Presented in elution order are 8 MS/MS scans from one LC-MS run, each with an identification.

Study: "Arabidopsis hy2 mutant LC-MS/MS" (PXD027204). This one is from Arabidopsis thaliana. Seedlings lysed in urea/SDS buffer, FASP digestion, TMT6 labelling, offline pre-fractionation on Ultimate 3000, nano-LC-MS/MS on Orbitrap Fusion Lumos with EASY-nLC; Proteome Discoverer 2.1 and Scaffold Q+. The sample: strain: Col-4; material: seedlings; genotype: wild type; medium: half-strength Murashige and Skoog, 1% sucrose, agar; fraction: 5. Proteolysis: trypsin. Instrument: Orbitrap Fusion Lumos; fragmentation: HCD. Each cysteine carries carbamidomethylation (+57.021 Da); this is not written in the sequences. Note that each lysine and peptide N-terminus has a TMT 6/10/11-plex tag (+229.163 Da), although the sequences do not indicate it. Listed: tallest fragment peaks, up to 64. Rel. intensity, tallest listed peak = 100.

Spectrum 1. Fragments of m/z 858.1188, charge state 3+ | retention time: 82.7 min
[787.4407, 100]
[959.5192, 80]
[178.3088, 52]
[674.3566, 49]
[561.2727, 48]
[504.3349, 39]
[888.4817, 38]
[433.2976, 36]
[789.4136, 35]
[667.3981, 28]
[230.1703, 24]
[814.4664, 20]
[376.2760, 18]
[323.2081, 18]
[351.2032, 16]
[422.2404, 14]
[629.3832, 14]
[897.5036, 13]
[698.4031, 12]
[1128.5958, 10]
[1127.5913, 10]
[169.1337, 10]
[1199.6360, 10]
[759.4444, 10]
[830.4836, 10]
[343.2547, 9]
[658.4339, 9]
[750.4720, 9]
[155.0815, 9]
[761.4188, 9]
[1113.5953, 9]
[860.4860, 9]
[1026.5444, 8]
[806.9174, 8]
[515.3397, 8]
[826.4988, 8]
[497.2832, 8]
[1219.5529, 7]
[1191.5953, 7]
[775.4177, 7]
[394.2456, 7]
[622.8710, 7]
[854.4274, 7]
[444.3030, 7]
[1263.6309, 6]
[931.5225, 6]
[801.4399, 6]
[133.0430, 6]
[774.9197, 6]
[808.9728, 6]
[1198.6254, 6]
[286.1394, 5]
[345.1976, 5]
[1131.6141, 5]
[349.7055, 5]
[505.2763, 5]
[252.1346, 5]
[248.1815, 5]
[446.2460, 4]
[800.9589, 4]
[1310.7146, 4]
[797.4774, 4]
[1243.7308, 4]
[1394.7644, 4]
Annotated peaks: 133.0430 (Imm-C(cam)) | 230.1703 (tag ion) | 252.1346 (internal-PGP) | 343.2547 (b1) | 351.2032 (internal-PGPV) | 376.2760 (y1) | 422.2404 (internal-PGPVA) | 433.2976 (y2) | 444.3030 (b2) | 504.3349 (y3) | 515.3397 (b3) | 629.3832 (b4) | 667.3981 (y4) | 761.4188 (a5) | 774.9197 (y13-CH4SO^2) | 775.4177 (y13-CH4SO^2 13C) | 789.4136 (b5) | 806.9174 (y13^2) | 814.4664 (y5) | 860.4860 (a6) | 888.4817 (b6) | 897.5036 (y6-CH4SO) | 931.5225 (a7) | 959.5192 (b7) | 1026.5444 (y7-CH4SO) | 1113.5953 (b9) | 1127.5913 (y8-CH4SO) | 1128.5958 (y8-CH4SO 13C) | 1191.5953 (y8) | 1198.6254 (y9-CH4SO) | 1199.6360 (y9-CH4SO 13C)
Peptide matches: {"ITANCVAPGPVATEM[+15.9949]FYAGK picked at isotope +1": "firm"}
Elemental formula: C109[13C]8H185N25[15N]2O33S2
Explained intensity: 53%
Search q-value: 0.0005
Stretches of unproven order: P8-G9, P10-A12, T13-M15

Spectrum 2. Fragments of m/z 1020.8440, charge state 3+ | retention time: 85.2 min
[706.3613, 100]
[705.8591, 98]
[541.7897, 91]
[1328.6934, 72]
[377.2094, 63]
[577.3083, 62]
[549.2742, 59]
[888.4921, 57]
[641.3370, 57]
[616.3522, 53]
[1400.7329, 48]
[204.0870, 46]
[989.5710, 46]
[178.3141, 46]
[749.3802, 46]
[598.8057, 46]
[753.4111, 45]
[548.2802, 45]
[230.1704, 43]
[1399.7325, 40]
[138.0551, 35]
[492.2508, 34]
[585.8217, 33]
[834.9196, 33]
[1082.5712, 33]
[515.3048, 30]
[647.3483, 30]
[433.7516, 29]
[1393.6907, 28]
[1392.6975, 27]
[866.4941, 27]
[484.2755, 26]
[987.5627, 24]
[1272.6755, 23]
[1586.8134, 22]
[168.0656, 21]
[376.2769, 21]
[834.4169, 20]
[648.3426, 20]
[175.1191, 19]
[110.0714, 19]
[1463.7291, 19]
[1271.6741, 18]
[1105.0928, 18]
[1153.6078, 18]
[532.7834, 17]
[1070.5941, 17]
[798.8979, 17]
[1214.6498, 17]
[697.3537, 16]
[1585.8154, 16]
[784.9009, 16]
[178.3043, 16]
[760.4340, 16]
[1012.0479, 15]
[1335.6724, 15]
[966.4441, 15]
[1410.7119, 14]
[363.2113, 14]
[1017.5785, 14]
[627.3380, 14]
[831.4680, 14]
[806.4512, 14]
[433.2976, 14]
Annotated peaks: 110.0714 (Imm-H) | 175.1191 (y1) | 230.1704 (tag ion) | 377.2094 (b5^2) | 433.7516 (b6^2) | 484.2755 (b7^2) | 515.3048 (b3) | 532.7834 (b8-H2O^2) | 541.7897 (b8^2) | 548.2802 (y5) | 577.3083 (b9^2) | 616.3522 (b4) | 641.3370 (b10^2) | 647.3483 (y6) | 705.8591 (b11^2) | 706.3613 (b11^2 13C) | 753.4111 (b5) | 760.4340 (y7) | 798.8979 (b12^2) | 831.4680 (y8) | 834.4169 (b13^2) | 834.9196 (b13^2 13C) | 866.4941 (b6) | 888.4921 (y9) | 987.5627 (y10) | 1070.5941 (y11-CH4SO) | 1082.5712 (b8) | 1153.6078 (b9) | 1214.6498 (y13-CH4SO) | 1271.6741 (y14-CH4SO) | 1272.6755 (y14-CH4SO 13C) | 1328.6934 (y15-CH4SO) | 1335.6724 (y14) | 1392.6975 (y15) | 1393.6907 (b11-NH3) | 1399.7325 (y16-CH4SO) | 1400.7329 (y16-CH4SO 13C) | 1410.7119 (b11) | 1463.7291 (y16) | 1585.8154 (y17-CH4SO) | 1586.8134 (y17-CH4SO 13C)
Peptide matches: {"DAVTHLTDAQEWAGGGSM[+15.9949]VGALVGSTQR picked at isotope +1": "firm"}
Elemental formula: C126[13C]4H208N37[15N]O45S
Explained intensity: 70%
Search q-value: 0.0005
Stretches of unproven order: D1-V3, G15-M18, G24-Q27

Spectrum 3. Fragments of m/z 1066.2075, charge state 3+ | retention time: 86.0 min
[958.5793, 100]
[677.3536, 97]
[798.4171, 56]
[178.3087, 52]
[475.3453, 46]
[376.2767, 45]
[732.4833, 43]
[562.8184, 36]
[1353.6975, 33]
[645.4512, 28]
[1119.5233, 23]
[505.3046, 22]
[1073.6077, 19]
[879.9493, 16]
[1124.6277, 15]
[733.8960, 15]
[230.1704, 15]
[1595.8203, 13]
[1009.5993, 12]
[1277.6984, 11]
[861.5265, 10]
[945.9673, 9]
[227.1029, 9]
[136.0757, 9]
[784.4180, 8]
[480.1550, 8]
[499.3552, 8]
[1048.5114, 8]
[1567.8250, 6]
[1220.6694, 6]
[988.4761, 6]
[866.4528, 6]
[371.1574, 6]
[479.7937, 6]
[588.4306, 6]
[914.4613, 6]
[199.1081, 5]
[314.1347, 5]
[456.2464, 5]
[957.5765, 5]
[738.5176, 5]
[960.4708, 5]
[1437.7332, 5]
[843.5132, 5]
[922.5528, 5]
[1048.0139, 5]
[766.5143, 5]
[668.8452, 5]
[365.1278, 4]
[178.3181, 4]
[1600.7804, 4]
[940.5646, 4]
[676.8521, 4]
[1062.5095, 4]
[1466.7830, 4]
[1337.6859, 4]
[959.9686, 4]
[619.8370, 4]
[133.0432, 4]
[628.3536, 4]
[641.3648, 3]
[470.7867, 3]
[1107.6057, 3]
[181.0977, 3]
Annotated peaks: 133.0432 (Imm-C(cam)) | 136.0757 (Imm-Y) | 199.1081 (internal-PE-CO) | 227.1029 (internal-PE) | 230.1704 (tag ion) | 314.1347 (internal-PES) | 365.1278 (internal-CGF) | 371.1574 (internal-PESG) | 376.2767 (y1) | 470.7867 (y7-H2O^2) | 475.3453 (y2) | 479.7937 (y7^2) | 480.1550 (internal-CGFD) | 499.3552 (b2) | 505.3046 (b7^2) | 562.8184 (b8^2) | 588.4306 (y3) | 619.8370 (b10^2) | 645.4512 (y4) | 668.8452 (b11-NH3^2) | 677.3536 (b11^2) | 732.4833 (y5) | 733.8960 (b12^2) | 738.5176 (a5) | 766.5143 (b5) | 798.4171 (b13^2) | 843.5132 (y6-H2O) | 861.5265 (y6) | 879.9493 (b14^2) | 940.5646 (y7-H2O) | 958.5793 (y7) | 959.9686 (b15^2) | 960.4708 (b15^2 13C) | 988.4761 (b16^2) | 1009.5993 (b7) | 1073.6077 (y8) | 1107.6057 (b8-NH3) | 1119.5233 (b18^2) | 1124.6277 (b8) | 1220.6694 (y9) | 1277.6984 (y10) | 1353.6975 (b11) | 1437.7332 (y11) | 1466.7830 (b12) | 1567.8250 (a13) | 1595.8203 (b13) | 1600.7804 (y12)
Peptide matches: {"IRPAVQDDGGDIEYCGFDPESGIVK picked at isotope +1": "firm"}
Elemental formula: C134[13C]8H221N33[15N]2O46S
Explained intensity: 86%
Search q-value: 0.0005
Stretches of unproven order: I1-R2, P3-V5, Q6-D7

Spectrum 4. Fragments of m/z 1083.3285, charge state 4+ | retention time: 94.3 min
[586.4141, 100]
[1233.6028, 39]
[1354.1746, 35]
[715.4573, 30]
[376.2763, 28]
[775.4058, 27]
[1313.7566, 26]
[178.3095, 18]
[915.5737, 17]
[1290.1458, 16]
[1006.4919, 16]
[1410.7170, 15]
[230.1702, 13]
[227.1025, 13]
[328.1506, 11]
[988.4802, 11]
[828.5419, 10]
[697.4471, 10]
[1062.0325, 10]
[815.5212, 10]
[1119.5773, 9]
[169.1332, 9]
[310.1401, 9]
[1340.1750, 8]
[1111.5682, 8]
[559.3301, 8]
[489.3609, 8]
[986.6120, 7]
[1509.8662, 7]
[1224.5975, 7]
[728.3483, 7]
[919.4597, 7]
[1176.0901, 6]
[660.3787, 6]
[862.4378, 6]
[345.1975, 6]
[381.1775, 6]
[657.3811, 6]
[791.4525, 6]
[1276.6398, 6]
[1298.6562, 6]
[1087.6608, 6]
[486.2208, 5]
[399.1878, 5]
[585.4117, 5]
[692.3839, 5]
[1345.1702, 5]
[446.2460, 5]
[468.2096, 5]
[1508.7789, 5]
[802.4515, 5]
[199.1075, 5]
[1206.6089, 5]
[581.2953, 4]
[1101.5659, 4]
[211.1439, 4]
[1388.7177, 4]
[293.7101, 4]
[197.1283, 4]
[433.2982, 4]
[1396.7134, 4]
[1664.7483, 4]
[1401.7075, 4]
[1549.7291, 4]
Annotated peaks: 169.1332 (internal-PV-CO) | 197.1283 (internal-PV) | 199.1075 (internal-PE-CO) | 211.1439 (internal-LP) | 227.1025 (internal-PE) | 230.1702 (tag ion) | 293.7101 (y3^2) | 310.1401 (internal-PET-H2O) | 328.1506 (internal-PET) | 345.1975 (b1) | 376.2763 (y1) | 399.1878 (internal-PETA) | 446.2460 (b2) | 486.2208 (internal-EDLQ) | 489.3609 (y2) | 559.3301 (b3) | 586.4141 (y3) | 657.3811 (y10^2) | 660.3787 (b4) | 697.4471 (y4-H2O) | 715.4573 (y4) | 775.4058 (b5) | 828.5419 (y5) | 862.4378 (b6) | 915.5737 (y6) | 919.4597 (b7) | 986.6120 (y7) | 988.4802 (b8-H2O) | 1006.4919 (b8) | 1062.0325 (b16^2) | 1087.6608 (y8) | 1101.5659 (b9-H2O) | 1111.5682 (b17^2) | 1119.5773 (b9) | 1176.0901 (b18^2) | 1206.6089 (b10) | 1224.5975 (b19-H2O^2) | 1233.6028 (b19^2) | 1290.1458 (b20^2) | 1313.7566 (y10) | 1345.1702 (b21-H2O^2) | 1354.1746 (b21^2) | 1401.7075 (b22-H2O^2) | 1410.7170 (b22^2) | 1508.7789 (b24^2) | 1509.8662 (y12) | 1549.7291 (b13) | 1664.7483 (b14)
Peptide matches: {"DTITDSGSISNNDDTKVEDLQLPVPETASLEPIK picked at isotope +1": "firm"}
Elemental formula: C178[13C]12H313N42[15N]3O68
Explained intensity: 85%
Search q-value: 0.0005
Stretches of unproven order: N11-D13, T15-K16, P23-V24, P25-E26

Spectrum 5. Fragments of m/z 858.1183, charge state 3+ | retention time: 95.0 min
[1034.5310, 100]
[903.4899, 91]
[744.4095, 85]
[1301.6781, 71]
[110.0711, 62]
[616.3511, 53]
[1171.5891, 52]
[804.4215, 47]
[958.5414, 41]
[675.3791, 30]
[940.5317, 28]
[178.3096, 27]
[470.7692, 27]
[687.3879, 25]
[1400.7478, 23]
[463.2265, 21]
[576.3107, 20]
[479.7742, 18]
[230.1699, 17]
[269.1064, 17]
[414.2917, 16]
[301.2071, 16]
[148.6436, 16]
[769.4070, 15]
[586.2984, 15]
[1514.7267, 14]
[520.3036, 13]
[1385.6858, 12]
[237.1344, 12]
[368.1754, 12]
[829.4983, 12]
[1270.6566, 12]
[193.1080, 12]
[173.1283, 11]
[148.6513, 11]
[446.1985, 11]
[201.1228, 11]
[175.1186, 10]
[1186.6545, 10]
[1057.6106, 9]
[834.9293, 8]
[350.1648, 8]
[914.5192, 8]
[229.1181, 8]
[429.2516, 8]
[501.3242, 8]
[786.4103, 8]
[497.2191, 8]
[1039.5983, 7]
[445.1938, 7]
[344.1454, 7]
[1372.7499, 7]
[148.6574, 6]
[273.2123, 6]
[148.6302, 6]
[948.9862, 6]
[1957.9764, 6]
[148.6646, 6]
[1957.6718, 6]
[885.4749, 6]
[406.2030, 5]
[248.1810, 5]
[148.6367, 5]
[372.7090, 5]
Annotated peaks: 110.0711 (Imm-H) | 173.1283 (internal-LS-CO) | 175.1186 (y1) | 201.1228 (internal-LS) | 229.1181 (internal-VE) | 230.1699 (tag ion) | 237.1344 (internal-VH) | 269.1064 (internal-HM) | 273.2123 (a1) | 301.2071 (b1) | 344.1454 (internal-VED) | 368.1754 (internal-VHM) | 406.2030 (y4) | 414.2917 (b2) | 445.1938 (internal-TVED) | 446.1985 (y5-NH3) | 463.2265 (y5) | 497.2191 (internal-HMVE) | 501.3242 (b3) | 576.3107 (y6) | 586.2984 (y11^2) | 616.3511 (b4) | 675.3791 (y7) | 687.3879 (b5) | 744.4095 (b6) | 769.4070 (b13^2) | 786.4103 (y8-H2O) | 804.4215 (y8) | 834.9293 (b14^2) | 885.4749 (y9-H2O) | 903.4899 (y9) | 940.5317 (b8-H2O) | 948.9862 (b16^2) | 958.5414 (b8) | 1034.5310 (y10) | 1039.5983 (b9-H2O) | 1057.6106 (b9) | 1171.5891 (y11) | 1186.6545 (b10) | 1270.6566 (y12) | 1301.6781 (b11) | 1372.7499 (a12) | 1385.6858 (y13) | 1400.7478 (b12) | 1514.7267 (y14)
Peptide matches: {"ALSDAGLTVEDVHMVEVIGSGSR picked at isotope +1": "firm"}
Elemental formula: C106[13C]4H184N29[15N]O38S
Explained intensity: 84%
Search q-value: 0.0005
Stretches of unproven order: L7-T8, S20-S22

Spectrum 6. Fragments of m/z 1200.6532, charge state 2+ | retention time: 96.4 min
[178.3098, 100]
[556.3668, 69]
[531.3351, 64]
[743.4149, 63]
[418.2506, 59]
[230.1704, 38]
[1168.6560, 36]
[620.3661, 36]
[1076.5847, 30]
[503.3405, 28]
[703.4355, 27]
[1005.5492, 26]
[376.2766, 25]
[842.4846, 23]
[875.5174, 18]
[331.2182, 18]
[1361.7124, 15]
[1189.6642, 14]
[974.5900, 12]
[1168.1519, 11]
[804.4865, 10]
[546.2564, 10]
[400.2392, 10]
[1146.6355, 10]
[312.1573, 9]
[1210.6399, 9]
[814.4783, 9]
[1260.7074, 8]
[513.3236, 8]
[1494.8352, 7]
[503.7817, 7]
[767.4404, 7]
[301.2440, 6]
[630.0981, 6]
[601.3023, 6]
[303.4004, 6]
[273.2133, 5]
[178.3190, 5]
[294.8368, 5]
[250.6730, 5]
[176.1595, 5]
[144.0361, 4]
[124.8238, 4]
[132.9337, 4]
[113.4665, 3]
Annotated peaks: 230.1704 (tag ion) | 312.1573 (internal-PDV) | 331.2182 (b1) | 376.2766 (y1) | 400.2392 (b2-H2O) | 418.2506 (b2) | 503.3405 (a3) | 513.3236 (b3-H2O) | 531.3351 (b3) | 546.2564 (internal-PDVYA) | 556.3668 (y3-CH4SO) | 620.3661 (y3) | 703.4355 (y4-CH4SO) | 743.4149 (b5) | 767.4404 (y4) | 804.4865 (y5-CH4SO) | 842.4846 (b6) | 875.5174 (y6-CH4SO) | 974.5900 (y7-CH4SO) | 1005.5492 (b7) | 1076.5847 (b8) | 1146.6355 (y9-CH4SO) | 1168.1519 (parent-CH4SO^2) | 1168.6560 (parent-CH4SO^2 13C) | 1189.6642 (b9) | 1210.6399 (y9) | 1361.7124 (b11)
Peptide matches: {"TSLPDVYAIGDVATFPM[+15.9949]K picked at isotope +1": "good"}
Elemental formula: C104[13C]8H177N21[15N]2O32S
Explained intensity: 78%
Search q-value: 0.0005
Stretches of unproven order: P4-D5, G10-D11, V12-T14, P16-M17

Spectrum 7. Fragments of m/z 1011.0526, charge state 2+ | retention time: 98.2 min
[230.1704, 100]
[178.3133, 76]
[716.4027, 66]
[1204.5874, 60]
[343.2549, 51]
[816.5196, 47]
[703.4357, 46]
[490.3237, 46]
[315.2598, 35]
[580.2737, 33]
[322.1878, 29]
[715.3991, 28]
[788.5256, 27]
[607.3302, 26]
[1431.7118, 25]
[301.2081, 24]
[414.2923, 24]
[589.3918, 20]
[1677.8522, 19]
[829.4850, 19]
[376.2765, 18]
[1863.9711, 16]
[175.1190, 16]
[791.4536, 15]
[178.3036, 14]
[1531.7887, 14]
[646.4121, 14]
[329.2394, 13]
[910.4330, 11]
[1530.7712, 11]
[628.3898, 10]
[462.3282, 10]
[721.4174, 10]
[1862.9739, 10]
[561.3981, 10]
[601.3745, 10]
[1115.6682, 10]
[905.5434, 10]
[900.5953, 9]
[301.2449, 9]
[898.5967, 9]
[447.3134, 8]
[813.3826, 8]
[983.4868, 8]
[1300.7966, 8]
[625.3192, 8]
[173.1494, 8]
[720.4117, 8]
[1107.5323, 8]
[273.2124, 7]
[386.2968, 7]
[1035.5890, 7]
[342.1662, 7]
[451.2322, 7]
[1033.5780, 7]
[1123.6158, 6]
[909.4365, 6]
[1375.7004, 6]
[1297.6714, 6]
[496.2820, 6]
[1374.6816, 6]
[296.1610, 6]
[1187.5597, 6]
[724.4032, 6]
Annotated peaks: 175.1190 (y1) | 230.1704 (tag ion) | 296.1610 (internal-PPT) | 315.2598 (a1) | 322.1878 (y2) | 343.2549 (b1) | 451.2322 (y3) | 462.3282 (a2) | 490.3237 (b2) | 561.3981 (a3) | 580.2737 (y4) | 589.3918 (b3) | 625.3192 (internal-PPTLTD) | 646.4121 (b4) | 703.4357 (b5) | 788.5256 (a6) | 816.5196 (b6) | 909.4365 (y7) | 910.4330 (y7 13C) | 1107.5323 (y9) | 1187.5597 (y10-NH3) | 1204.5874 (y10) | 1374.6816 (y12) | 1431.7118 (y13) | 1530.7712 (y14) | 1677.8522 (y15)
Peptide matches: {"IFVGGLPPTLTDEEFR picked at isotope +1": "firm"}
Elemental formula: C91[13C]4H147N20[15N]O27
Explained intensity: 54%
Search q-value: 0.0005
Stretches of unproven order: P8-T9, L10-D12

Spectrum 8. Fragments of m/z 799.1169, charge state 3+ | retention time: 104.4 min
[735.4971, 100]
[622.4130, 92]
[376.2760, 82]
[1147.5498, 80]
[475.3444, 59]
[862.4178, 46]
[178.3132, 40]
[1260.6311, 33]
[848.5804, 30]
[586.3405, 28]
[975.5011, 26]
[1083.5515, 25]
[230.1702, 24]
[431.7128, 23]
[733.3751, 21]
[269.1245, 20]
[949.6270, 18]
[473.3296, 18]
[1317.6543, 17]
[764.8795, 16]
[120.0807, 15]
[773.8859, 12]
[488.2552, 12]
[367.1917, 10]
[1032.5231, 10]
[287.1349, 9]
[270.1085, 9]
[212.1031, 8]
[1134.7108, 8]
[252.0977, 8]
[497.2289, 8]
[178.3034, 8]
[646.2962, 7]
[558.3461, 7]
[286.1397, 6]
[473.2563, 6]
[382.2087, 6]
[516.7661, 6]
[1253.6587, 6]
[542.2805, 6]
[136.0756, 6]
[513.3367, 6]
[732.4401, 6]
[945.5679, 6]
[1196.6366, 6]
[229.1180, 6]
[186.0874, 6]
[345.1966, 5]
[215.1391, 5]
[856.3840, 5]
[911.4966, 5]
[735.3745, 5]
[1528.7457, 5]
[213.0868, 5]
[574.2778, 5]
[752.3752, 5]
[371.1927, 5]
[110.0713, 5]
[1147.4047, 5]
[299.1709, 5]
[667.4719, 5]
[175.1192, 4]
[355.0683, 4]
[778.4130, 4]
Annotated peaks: 120.0807 (Imm-F) | 186.0874 (internal-GQ) | 215.1391 (internal-TI) | 229.1180 (internal-DI) | 230.1702 (tag ion) | 269.1245 (internal-GQT-H2O) | 286.1397 (internal-LGD) | 287.1349 (internal-GQT) | 299.1709 (internal-IGQ) | 345.1966 (b1) | 376.2760 (y1) | 473.2563 (b2) | 475.3444 (y2) | 558.3461 (a3) | 586.3405 (b3) | 622.4130 (y3) | 733.3751 (b4) | 735.4971 (y4) | 848.5804 (y5) | 862.4178 (b5) | 949.6270 (y6) | 975.5011 (b6) | 1032.5231 (b7) | 1083.5515 (b8-CH4SO) | 1134.7108 (y8) | 1147.5498 (b8) | 1196.6366 (b9-CH4SO) | 1253.6587 (b10-CH4SO) | 1260.6311 (b9) | 1317.6543 (b10) | 1528.7457 (b12-H2O)
Peptide matches: {"DQIM[+15.9949]ELGDIGQTIIFVK picked at isotope +1": "firm"}
Elemental formula: C102[13C]8H182N22[15N]2O32S
Explained intensity: 74%
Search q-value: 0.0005
Stretches of unproven order: none